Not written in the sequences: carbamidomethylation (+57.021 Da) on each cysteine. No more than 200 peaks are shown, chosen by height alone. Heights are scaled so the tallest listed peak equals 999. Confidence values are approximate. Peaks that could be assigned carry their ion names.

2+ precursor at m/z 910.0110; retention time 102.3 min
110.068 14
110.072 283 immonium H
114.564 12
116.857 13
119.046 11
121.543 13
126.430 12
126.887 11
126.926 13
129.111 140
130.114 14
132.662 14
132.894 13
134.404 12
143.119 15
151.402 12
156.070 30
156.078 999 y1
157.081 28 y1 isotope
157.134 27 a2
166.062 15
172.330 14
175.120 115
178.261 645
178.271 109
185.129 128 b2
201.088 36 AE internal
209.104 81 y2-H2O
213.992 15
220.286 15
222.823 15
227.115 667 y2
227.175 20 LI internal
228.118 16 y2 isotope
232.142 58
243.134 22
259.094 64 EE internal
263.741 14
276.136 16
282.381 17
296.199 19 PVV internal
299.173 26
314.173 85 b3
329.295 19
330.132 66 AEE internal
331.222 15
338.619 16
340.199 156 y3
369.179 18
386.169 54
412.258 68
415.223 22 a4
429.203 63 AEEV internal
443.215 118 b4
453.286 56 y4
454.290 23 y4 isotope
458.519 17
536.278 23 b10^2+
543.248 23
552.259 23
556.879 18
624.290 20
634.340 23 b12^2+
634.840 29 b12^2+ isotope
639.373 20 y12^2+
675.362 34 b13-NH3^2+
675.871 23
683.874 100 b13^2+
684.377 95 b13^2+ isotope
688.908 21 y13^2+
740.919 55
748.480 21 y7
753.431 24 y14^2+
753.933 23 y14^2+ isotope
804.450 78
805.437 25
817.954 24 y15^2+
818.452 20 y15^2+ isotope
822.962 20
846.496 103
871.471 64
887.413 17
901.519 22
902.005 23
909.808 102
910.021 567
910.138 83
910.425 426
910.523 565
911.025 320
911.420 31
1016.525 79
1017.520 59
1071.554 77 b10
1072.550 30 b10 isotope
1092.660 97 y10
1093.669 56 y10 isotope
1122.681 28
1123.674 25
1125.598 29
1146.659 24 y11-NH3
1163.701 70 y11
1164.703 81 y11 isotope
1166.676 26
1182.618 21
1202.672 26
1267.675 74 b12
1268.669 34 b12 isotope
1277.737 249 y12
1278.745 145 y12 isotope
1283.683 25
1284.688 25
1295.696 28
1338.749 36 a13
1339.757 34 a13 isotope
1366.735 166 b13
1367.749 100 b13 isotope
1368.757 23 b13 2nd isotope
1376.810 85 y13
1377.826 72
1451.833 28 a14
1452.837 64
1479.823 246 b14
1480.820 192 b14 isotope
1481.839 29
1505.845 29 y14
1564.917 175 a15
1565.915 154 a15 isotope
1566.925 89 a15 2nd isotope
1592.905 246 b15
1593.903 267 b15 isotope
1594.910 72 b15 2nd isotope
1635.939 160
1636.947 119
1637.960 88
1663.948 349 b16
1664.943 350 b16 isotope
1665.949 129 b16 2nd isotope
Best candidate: IAEEVNASTRPVVLIAH
P(correct): 0.99
Modifications: none | Calculated mass: 1817.9999 Da | Precursor mass error: +4.1 ppm | Explained intensity: 58% | Bonds covered: 12 of 16 | Protein's organism: Rhizobium etli | Cleavage: one end was not made by the enzyme | Stretches of unproven order: I1-A2, S8-R10, P11-V12

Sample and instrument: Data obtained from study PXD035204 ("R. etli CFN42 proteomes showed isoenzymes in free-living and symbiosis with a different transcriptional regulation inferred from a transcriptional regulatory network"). Sample origin: Rhizobium etli CFN 42. Experimental condition: strain: CFN42; material: bacteroids from root nodules; setting: symbiosis with Phaseolus vulgaris; time: 18 days post-inoculation. Peptides were generated by digestion with trypsin. The spectra come from LTQ, and fragmentation was by HCD.